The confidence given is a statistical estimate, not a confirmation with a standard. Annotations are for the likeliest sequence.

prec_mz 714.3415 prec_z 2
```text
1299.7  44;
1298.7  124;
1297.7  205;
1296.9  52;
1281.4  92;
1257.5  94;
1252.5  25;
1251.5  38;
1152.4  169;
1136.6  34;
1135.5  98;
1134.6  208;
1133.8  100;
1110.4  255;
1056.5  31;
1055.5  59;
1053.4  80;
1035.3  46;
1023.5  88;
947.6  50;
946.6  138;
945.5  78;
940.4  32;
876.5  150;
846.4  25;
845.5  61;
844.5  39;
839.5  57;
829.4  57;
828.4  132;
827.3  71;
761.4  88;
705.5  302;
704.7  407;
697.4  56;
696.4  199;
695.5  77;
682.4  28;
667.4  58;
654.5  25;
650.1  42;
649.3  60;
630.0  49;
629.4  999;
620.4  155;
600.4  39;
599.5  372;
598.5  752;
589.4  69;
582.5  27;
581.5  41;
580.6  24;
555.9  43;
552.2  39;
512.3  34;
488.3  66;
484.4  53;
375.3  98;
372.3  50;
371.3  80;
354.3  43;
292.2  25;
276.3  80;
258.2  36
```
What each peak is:
629.4,y11++
1110.4,y10
1134.6,b11-H2O
1152.4,b11
620.4,y11-H2O++
876.5,y8
375.3,y3
1135.5,b11-H2O isotope
1257.5,y11
1281.4,b12
1023.5,y9
761.4,y7
1053.4,b10
276.3,y2
589.4,y5
488.3,y4
649.3,b6-H2O
667.4,b6
839.5,b8
1035.3,b10-H2O
555.9,y10++
552.2,b5
258.2,y2-H2O
512.3,y9++
940.4,b9
Peptide call: AVFSM[Oxidation]DGDTLVEK
Certainty: very strong
Competing matches: none in contention
Modified residues: oxidation on M5
Error: +2.4 ppm
Explained intensity: 44%
Bond coverage: 10 of 12
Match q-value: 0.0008
Observed mass: 1426.668 Da
Stretches of unproven order: A1-V2, G7-D8

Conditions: Sample: Magallana gigas. Sample details: material: gill mitochondria. Peptides were generated by digestion with trypsin. These are CID spectra. Fragment tolerance: 0.5 m/z.